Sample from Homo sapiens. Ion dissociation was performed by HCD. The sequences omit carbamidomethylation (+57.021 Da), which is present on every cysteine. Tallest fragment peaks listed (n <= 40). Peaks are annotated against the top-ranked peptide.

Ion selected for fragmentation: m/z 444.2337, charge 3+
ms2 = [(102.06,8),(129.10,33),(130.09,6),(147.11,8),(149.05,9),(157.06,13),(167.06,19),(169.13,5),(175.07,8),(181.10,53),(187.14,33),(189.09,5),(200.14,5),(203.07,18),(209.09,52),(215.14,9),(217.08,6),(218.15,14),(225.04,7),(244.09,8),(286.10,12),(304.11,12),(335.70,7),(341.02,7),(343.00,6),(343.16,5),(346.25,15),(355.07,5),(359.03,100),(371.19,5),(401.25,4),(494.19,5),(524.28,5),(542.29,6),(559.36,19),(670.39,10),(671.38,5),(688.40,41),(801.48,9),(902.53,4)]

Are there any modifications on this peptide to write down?
No, none.

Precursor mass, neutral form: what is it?
The expression (m/z − 1.00728) × 3 evaluates to 1329.679 Da.

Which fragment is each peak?
147.11 -> y1; 218.15 -> y2; 346.25 -> y3; 559.36 -> y5; 688.40 -> y6; 801.48 -> y7; 401.25 -> y7(2+); 902.53 -> y8; 129.10 -> y1-H2O; 130.09 -> y1-NH3; 200.14 -> y2-H2O; 670.39 -> y6-H2O; 671.38 -> y6-NH3; 335.70 -> y6-H2O(2+); 209.09 -> b2-H2O; 102.06 -> a1; 286.10 -> internal SDT-H2O; 304.11 -> internal SDT; 343.16 -> internal ENV

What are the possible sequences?
EPSDTIENVKAK
Posterior probability: 99%
Close rivals: none

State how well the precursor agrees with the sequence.
The computed m/z is 444.2331; the error is therefore +1.2 ppm.

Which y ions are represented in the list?
y1, y2, y3, y5, y6, y7 and y8.